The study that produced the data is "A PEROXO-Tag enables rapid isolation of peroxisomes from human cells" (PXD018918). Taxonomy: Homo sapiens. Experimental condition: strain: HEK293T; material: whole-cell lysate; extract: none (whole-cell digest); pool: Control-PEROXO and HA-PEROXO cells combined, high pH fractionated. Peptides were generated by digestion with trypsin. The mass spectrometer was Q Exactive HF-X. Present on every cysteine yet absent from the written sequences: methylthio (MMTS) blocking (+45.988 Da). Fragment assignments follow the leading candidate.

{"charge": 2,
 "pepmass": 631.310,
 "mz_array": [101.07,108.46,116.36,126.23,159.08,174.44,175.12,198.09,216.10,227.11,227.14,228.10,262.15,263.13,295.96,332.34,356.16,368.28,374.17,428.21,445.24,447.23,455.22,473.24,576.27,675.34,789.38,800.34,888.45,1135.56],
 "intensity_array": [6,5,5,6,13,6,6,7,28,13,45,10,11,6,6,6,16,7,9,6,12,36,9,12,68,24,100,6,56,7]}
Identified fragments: y1 (175.12); y2 (262.15); y4 (447.23); y5 (576.27); y6 (675.34); y7 (789.38); y8 (888.45); b2 (159.08); b4 (374.17); b3-H2O (228.10); b4-H2O (356.16); b5-H2O (455.22); int SQ-H2O (198.09); int SQ (216.10); Q immonium (101.07)
Putative IDs:
1) ASSQVNVEGQSR [0.99]
Mods: none | Calculated monoisotopic mass: 1260.6058 Da | Intensity explained: 73% | Bonds covered: 8 of 11 | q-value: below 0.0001 | Protein match: Regulator of G-protein signaling 10 (RGS10, O43665) | Protein's organism: Homo sapiens | Measured neutral mass: 1260.605 Da